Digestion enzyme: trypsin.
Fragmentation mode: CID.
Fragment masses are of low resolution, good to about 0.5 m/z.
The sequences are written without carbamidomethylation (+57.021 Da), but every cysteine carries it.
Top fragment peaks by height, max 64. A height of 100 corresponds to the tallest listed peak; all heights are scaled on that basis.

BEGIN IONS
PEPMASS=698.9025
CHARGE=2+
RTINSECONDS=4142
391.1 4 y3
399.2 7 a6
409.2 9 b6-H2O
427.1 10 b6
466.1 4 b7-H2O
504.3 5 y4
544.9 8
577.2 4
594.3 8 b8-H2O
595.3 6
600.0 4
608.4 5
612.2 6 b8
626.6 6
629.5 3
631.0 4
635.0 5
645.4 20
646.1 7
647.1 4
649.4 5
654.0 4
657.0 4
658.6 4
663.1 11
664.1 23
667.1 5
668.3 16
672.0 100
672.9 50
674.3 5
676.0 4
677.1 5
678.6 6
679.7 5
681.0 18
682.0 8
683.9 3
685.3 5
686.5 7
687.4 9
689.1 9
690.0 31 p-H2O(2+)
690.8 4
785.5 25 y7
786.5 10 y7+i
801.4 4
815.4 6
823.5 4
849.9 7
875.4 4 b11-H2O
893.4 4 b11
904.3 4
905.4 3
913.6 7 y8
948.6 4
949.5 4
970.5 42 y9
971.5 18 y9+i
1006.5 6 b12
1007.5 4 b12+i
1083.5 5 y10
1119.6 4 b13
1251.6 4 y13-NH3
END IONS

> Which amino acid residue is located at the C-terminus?
Lysine, symbol K.

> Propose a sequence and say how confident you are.
  GAAGGIGQPLALLMK (secure)

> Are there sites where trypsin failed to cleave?
Zero.